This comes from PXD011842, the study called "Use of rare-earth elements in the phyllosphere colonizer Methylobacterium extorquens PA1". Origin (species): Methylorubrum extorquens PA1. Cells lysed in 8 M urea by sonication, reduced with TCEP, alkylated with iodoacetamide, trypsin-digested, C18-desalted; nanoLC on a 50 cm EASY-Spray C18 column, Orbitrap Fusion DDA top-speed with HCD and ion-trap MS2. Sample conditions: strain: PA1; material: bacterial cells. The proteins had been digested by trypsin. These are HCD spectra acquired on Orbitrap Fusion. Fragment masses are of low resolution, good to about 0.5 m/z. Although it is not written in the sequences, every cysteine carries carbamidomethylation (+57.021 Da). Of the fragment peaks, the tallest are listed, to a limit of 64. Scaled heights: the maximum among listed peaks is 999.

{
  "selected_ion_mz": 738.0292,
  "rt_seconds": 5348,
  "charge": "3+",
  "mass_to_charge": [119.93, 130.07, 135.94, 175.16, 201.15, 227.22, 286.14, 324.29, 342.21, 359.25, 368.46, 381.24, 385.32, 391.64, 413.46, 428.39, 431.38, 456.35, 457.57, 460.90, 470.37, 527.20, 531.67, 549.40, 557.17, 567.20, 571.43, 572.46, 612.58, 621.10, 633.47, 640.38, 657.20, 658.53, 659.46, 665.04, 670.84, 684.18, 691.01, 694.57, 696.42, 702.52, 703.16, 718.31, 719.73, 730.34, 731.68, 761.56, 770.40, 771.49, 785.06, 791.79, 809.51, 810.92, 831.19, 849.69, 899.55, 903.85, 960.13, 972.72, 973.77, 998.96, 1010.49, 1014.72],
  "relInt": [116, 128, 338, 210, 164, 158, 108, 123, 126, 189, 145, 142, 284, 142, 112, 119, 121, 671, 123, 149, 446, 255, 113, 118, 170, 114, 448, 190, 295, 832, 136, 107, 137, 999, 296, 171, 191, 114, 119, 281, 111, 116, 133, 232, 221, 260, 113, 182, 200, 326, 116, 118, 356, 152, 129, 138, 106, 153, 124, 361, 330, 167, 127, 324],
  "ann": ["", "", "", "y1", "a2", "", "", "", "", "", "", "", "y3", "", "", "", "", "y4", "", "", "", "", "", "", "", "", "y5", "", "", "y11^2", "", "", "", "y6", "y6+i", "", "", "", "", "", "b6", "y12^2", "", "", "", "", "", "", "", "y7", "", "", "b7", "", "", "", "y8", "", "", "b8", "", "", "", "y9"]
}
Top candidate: MPPSPWLYPEDQISDAPLR
Estimated probability: 0.99
Not ruled out: none found
Mods: none | Elemental formula: C101H150N24O30S | Monoisotopic mass: 2211.0670 Da | Share of listed intensity explained: 41% | Cleavages seen: 11 of 18 | Source protein: GTPase Era (era, A0A1P8QUH7) | Position in protein: 197-215